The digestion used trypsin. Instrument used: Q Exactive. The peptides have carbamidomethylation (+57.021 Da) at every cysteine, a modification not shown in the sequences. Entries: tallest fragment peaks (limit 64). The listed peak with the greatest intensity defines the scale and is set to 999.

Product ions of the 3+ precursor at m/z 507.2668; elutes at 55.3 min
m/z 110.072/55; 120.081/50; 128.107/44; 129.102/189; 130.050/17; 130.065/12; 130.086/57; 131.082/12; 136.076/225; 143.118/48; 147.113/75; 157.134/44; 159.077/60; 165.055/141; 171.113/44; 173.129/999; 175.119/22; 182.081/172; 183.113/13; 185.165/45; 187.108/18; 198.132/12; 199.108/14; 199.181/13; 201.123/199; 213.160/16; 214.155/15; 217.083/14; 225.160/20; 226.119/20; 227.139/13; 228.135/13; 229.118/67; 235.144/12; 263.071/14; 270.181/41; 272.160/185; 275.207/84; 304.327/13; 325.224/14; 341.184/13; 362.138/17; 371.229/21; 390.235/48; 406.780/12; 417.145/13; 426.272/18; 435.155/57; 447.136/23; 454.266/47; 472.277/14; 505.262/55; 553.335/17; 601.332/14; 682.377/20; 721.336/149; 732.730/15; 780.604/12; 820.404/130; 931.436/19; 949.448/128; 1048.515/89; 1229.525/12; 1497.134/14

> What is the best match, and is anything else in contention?
SLTGLVEVSEDDKK (0.99)

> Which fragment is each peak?
y1-H2O+	129.102
y1-NH3+	130.086
internal TG-CO	131.082
internal GL-CO	143.118
y1+	147.113
internal TG	159.077
internal GL	171.113
a2+	173.129
b2-H2O+	183.113
internal LV-CO	185.165
y3-NH3++	187.108
b2+	201.123
internal LV	213.160
internal SE	217.083
internal VE	229.118
internal GLV	270.181
internal LTG	272.160
y2+	275.207
b4-H2O+	341.184
internal TGLV	371.229
y3+	390.235
internal SEDD	447.136
b5-H2O+	454.266
b5+	472.277
y4+	505.262
b6-H2O+	553.335
b7-H2O+	682.377
y6+	721.336
y7+	820.404
y8-H2O+	931.436
y8+	949.448
y9+	1048.515

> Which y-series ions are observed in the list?
y1, y2, y3, y4, y6, y7, y8 and y9.

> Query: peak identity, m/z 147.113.
m/z 147.113: y1+, the last residue (K), charge 1+.

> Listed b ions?
b2 and b5.